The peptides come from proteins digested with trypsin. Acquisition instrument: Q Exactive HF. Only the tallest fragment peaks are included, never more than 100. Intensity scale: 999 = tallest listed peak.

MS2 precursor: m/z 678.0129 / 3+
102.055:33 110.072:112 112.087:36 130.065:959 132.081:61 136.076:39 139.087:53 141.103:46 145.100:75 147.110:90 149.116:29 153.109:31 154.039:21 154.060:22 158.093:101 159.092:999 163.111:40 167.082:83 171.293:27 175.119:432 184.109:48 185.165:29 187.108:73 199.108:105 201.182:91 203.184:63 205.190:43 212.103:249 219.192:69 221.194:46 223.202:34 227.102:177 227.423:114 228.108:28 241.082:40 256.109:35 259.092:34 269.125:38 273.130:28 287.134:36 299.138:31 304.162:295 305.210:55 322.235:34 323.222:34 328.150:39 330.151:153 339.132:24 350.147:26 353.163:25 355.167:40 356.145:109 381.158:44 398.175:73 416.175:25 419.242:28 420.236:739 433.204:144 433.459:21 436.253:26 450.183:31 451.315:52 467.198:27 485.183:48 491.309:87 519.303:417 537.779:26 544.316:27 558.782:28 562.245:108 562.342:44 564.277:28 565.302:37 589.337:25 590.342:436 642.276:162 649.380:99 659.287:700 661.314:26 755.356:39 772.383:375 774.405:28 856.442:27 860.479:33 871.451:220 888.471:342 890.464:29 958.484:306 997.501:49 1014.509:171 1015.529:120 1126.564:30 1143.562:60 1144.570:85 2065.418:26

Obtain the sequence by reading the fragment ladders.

The neutral mass is 2031.017 Da for the 3+ precursor at m/z 678.0129.

Reading from the C-terminal end, the y series starts at water plus a proton (19.018):
y1 175.119: +156.101 = R
y2 304.162: +129.043 = E
y3 433.204: +129.042 = E
y4 562.245: +129.041 = E
y5 659.287: +97.042 = P
y6 772.383: +113.096 = L/I
y7 871.451: +99.068 = V
y8 958.484: +87.033 = S
y9 1144.570: +186.086 = W
Going from the last y ion to the whole peptide (MH+): 887.45 = an unread stretch

b ions read from the N-terminal end; the starting point is a proton (1.007):
b1 420.236: +419.229 = D with the terminal +304.21
b2 519.303: +99.067 = V
b3 590.342: +71.039 = A
b ion 888.471: +298.129 = an unread stretch

What the steps support is [iTRAQ8plex]-DVA(298.129 Da)WSVLPEEER; they leave the rest open. L stands for leucine or isoleucine, which have the same mass.

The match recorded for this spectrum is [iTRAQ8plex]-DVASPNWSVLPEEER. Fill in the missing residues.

SPN accounts for the 298.129 gap (calc. 298.128).
Whole peptide: calculated 2031.022 Da, measured 2031.017.

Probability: 99%
Annotated peaks: {"imm(E)": 102.06, "imm(R-17)": 112.09, "y1-17": 158.09, "imm(W)": 159.09, "y1": 175.12, "PN-28 internal": 184.11, "SV internal": 187.11, "PE-28 internal": 199.11, "PN internal": 212.10, "PE internal": 227.10, "EE-18 internal": 241.08, "EE internal": 259.09, "y2-17": 287.13, "y2": 304.16, "whole tag": 305.21, "y5^2": 330.15, "PEE internal": 356.15, "y3-17": 416.18, "b1": 420.24, "y3": 433.20, "a2": 491.31, "b2": 519.30, "y4": 562.25, "a3": 562.34, "y9-17^2": 564.28, "b3": 590.34, "y5-17": 642.28, "y5": 659.29, "y6-17": 755.36, "y6": 772.38, "a6": 860.48, "y7": 871.45, "b6": 888.47, "y8": 958.48, "y9-18": 1126.56, "b8-18": 1143.56, "y9": 1144.57}